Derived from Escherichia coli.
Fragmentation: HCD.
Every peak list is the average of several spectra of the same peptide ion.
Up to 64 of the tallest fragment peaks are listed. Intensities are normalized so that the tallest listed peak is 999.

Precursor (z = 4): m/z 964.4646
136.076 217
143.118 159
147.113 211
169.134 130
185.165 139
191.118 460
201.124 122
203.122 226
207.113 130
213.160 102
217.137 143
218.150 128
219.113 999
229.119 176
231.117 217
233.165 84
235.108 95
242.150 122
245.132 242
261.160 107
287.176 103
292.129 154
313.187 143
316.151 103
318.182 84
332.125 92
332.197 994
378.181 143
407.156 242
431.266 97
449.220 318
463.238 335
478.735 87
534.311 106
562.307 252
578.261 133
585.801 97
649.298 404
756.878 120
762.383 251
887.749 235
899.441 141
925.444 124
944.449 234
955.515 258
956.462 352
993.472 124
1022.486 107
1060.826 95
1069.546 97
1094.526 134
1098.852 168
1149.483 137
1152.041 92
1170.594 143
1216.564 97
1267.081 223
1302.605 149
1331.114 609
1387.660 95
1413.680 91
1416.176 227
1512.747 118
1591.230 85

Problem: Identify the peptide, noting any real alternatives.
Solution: {"AFIMVLDSFGIGATEDAERFGDVGADTLGHIAEAC[+57.0215]AK": 0.99}

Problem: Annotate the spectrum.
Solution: 147.11 (y1); 185.17 (internal VL-CO); 191.12 (a2); 201.12 (y2-NH3); 203.12 (internal MV-CO); 207.11 (internal SF-CO); 213.16 (internal VL); 217.14 (internal IM-CO); 218.15 (y2); 219.11 (b2); 229.12 (internal LD); 231.12 (internal MV); 233.17 (internal FI-CO); 235.11 (internal SF); 242.15 (internal IGA); 245.13 (internal IM); 261.16 (internal FI); 292.13 (internal SFG); 316.15 (y6-H2O++); 318.18 (internal FGI); 332.20 (b3); 378.18 (y3); 407.16 (internal DSFG); 449.22 (y4); 463.24 (b4); 478.74 (y9++); 534.31 (a5); 562.31 (b5); 578.26 (y5); 585.80 (y11++); 649.30 (y6); 756.88 (y15++); 762.38 (y7); 887.75 (y26+++); 899.44 (y8); 925.44 (y27+++); 944.45 (y28+++); 956.46 (y9); 993.47 (y29+++); 1022.49 (y30+++); 1060.83 (y31+++); 1069.55 (y10); 1094.53 (y21++); 1152.04 (y22++); 1170.59 (y11); 1216.56 (y23++); 1267.08 (y24++); 1302.61 (y25++); 1331.11 (y26++); 1387.66 (y27++); 1413.68 (y14); 1416.18 (y28++); 1512.75 (y15)